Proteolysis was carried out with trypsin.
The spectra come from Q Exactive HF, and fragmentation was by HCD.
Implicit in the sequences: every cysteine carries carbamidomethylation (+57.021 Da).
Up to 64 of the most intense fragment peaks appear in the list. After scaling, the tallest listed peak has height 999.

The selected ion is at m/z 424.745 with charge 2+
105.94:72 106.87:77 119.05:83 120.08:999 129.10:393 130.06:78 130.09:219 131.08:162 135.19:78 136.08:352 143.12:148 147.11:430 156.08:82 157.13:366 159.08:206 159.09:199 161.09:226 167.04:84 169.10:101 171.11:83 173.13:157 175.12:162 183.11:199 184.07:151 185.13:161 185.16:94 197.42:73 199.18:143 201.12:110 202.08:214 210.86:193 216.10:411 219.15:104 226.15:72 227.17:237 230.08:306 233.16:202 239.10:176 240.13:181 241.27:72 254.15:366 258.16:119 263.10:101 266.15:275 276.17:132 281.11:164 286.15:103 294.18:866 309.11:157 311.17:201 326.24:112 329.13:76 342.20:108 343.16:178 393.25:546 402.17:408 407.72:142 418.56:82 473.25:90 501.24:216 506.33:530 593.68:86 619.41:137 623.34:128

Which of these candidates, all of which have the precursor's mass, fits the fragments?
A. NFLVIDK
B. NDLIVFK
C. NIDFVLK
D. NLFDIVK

B. The b and y ion matches total 1 for A, 7 for B, 3 for C and 1 for D.

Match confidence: 0.95
Peak labels: 147.11 (y1+), 294.18 (y2+), 393.25 (y3+), 506.33 (y4+), 619.41 (y5+), 230.08 (b2+), 343.16 (b3+), 129.10 (y1-H2O+), 130.09 (y1-NH3+), 276.17 (y2-H2O+), 202.08 (a2+), 326.24 (LIV internal), 342.20 (DLI internal), 120.08 (immonium F)